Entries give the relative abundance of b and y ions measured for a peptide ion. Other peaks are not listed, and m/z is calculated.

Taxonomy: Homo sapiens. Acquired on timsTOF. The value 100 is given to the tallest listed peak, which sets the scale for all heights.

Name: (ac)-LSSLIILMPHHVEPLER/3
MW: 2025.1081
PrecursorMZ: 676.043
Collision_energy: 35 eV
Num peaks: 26
243.134 28 b2
330.166 67 b3
440.238 48 y7++
443.250 40 b4
508.767 39 y8++
514.298 30 y4
556.334 21 b5
557.294 72 y9++
622.814 44 y10++
643.341 39 y5
669.418 9 b6
679.356 93 y11++
692.394 26 b12++
735.898 70 y12++
742.409 17 y6
782.502 17 b7
792.440 100 y13++
848.982 41 y14++
879.468 41 y7
892.498 69 y15++
936.014 42 y16++
1016.527 26 y8
1113.580 24 y9
1244.620 22 y10
1357.704 8 y11
1470.789 25 y12

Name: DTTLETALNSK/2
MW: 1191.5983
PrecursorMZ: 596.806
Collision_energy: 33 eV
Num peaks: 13
234.145 25 y2
318.130 19 b3
348.188 37 y3
431.214 11 b4
461.272 15 y4
532.309 20 y5
560.256 15 b5
633.357 36 y6
661.304 14 b6
762.399 100 y7
875.483 24 y8
976.531 24 y9
1046.500 11 b10

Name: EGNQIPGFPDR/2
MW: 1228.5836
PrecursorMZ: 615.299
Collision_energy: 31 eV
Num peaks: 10
301.114 11 b3
387.199 9 y3
429.173 14 b4
542.257 44 b5
591.289 7 y5
639.310 14 b6
688.341 100 y6
801.425 7 y7
843.400 5 b8
929.484 7 y8

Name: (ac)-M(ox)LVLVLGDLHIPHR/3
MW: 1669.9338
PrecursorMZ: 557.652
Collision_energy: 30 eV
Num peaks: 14
312.178 75 y2
409.231 88 y3
522.315 41 y4
529.299 75 y9++
575.320 61 b10++
578.833 100 y10++
635.375 88 y11++
659.374 73 y5
684.909 52 y12++
772.458 100 y6
887.485 94 y7
944.506 52 y8
1057.590 94 y9
1156.659 49 y10

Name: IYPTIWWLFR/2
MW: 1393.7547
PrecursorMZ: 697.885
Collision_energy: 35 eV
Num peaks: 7
277.155 30 b2
435.271 13 y3
621.351 61 y4
807.430 100 y5
920.514 43 y6
1021.562 16 y7
1118.615 26 y8

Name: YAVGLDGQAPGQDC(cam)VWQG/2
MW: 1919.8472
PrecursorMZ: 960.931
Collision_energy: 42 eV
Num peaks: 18
204.098 91 y2
334.176 87 b3
390.177 57 y3
391.198 48 b4
489.246 90 y4
504.282 91 b5
619.309 55 b6
649.276 100 y5
804.389 97 b8
875.426 42 b9
949.383 34 y8
972.479 50 b10
1029.500 59 b11
1046.436 53 y9
1117.473 78 y10
1157.559 30 b12
1417.580 55 y13
1531.685 45 b15

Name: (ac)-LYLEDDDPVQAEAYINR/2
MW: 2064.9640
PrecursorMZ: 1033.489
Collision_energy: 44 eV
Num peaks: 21
402.246 59 y3
432.249 30 b3
561.292 31 b4
565.309 47 y4
636.346 59 y5
676.319 20 b5
765.389 30 y6
791.346 22 b6
836.426 27 y7
906.373 26 b7
964.485 100 y8
1003.425 40 b8
1063.553 22 y9
1102.494 36 b9
1160.606 25 y10
1275.633 44 y11
1301.590 34 b11
1390.660 52 y12
1430.632 25 b12
1501.669 26 b13
1505.687 23 y13

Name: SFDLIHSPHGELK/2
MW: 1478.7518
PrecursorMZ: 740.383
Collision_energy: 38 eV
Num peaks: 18
260.197 40 y2
350.135 49 b3
389.239 14 y3
446.261 100 y4
463.219 76 b4
576.303 98 b5
583.320 34 y5
680.373 50 y6
713.362 26 b6
767.405 42 y7
800.394 14 b7
904.464 69 y8
1017.548 26 y9
1034.505 16 b9
1091.527 17 b10
1130.632 26 y10
1220.569 28 b11
1245.659 29 y11

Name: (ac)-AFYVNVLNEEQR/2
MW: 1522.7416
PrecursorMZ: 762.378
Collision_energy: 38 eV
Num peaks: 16
261.123 20 b2
303.178 20 y2
424.187 100 b3
432.220 20 y3
523.255 84 b4
561.263 11 y4
637.298 24 b5
675.306 21 y5
736.366 22 b6
788.390 25 y6
849.451 15 b7
887.458 35 y7
963.493 22 b8
1001.501 23 y8
1100.569 32 y9
1263.633 10 y10

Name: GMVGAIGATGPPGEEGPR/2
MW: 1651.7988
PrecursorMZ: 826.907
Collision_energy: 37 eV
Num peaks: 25
329.193 17 y3
345.159 21 b4
416.196 73 b5
458.236 22 y4
529.280 76 b6
586.302 37 b7
587.278 38 y5
644.300 13 y6
657.339 48 b8
741.353 21 y7
758.387 28 b9
815.408 38 b10
838.405 60 y8
895.427 100 y9
912.461 24 b11
996.474 59 y10
1009.514 16 b12
1066.535 18 b13
1067.512 9 y11
1124.533 62 y12
1195.578 22 b14
1237.617 14 y13
1308.654 29 y14
1365.676 14 y15
1381.642 15 b16

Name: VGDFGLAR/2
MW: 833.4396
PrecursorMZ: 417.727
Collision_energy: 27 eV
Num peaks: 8
246.156 17 y2
272.124 27 b3
359.240 24 y3
416.262 21 y4
563.330 71 y5
660.335 15 b7
678.357 39 y6
735.378 100 y7

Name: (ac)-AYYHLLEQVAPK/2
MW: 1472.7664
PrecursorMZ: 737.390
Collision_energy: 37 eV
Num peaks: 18
244.166 40 y2
277.118 40 b2
315.203 64 y3
414.271 31 y4
440.182 31 b3
542.330 40 y5
577.241 100 b4
671.372 55 y6
690.325 79 b5
784.456 68 y7
803.409 28 b6
897.540 81 y8
932.451 25 b7
1034.599 39 y9
1060.510 33 b8
1159.578 33 b9
1197.663 18 y10
1230.615 36 b10